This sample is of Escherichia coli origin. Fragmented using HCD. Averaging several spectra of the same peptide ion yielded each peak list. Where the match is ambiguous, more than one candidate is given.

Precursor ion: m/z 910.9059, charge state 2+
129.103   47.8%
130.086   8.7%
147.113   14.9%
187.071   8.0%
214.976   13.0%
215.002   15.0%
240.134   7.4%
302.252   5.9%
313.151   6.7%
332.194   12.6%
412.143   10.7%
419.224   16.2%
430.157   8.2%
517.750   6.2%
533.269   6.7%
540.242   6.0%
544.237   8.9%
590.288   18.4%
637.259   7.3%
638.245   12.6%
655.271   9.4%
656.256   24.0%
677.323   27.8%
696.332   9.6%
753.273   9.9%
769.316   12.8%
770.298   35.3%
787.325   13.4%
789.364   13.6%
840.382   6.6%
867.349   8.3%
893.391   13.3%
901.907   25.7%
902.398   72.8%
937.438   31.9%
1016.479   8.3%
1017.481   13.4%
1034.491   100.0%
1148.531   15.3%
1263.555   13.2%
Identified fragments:
mz,ion
147.11,y1
332.19,y3
419.22,y4
533.27,y5
590.29,y6
677.32,y7
840.38,y8
937.44,y9
1034.49,y10
517.75,y10++
1148.53,y11
1263.56,y12
696.33,y13++
789.36,y15++
430.16,b4
787.33,b7
129.10,y1-H2O
130.09,y1-NH3
1016.48,y10-H2O
412.14,b4-H2O
540.24,b5-H2O
655.27,b6-H2O
656.26,b6-NH3
769.32,b7-H2O
770.30,b7-NH3
867.35,b8-NH3
901.91,parent-H2O++
902.40,parent-NH3++
187.07,int. GE
Best match: QDGEKDNPPYSGNSGQK
Confidence in the match: firm
Modified residues: none; Explained intensity: 84%